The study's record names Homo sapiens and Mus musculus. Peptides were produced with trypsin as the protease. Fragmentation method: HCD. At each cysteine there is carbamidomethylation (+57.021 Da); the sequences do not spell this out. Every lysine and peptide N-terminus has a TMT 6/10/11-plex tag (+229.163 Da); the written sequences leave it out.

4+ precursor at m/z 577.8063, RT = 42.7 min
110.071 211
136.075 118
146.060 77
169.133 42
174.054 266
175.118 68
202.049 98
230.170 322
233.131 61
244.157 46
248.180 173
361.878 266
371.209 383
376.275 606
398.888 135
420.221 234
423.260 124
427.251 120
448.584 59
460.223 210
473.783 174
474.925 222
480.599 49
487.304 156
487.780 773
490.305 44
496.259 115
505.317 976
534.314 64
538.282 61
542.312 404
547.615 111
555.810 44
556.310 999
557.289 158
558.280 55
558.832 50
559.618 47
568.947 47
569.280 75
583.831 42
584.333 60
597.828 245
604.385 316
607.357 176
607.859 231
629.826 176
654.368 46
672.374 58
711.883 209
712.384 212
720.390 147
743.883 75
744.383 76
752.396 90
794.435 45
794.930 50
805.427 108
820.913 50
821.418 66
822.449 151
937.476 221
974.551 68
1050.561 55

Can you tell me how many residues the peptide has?
Residue count: 12.

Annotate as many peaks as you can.
y1 +K: 376.28
y2 +E: 505.32
y3 +V: 604.39
y4 +W(diox): 822.45
y5 +D: 937.48
y6 +I: 1050.56
b3^2 +KEE: 423.26
b4 +E: 974.55
b4^2: 487.78
b5^2 +H: 556.31
b5^3: 371.21
b6^2 +M(ox): 629.83
b6^3: 420.22
b8^2 +ID: 743.88
b8^3: 496.26
b9^3 +W(diox): 568.95
y2-H2O: 487.30
y2-H2O^2: 244.16
y4-NH3: 805.43
immonium H: 110.07
whole tag: 230.17
b9^3 iso1: 569.28
b8^2 iso1: 744.38

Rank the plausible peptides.
1. KEEEHM(ox)IDW(diox)VEK: fairly confident, 90%

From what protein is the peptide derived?
ATP synthase peripheral stalk subunit b, mitochondrial (Atp5pb, Q9CQQ7, Mus musculus), residues 210 to 221.

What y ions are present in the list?
y1, y2, y3, y4, y5 and y6.

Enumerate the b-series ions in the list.
b3, b4, b5, b6, b8 and b9.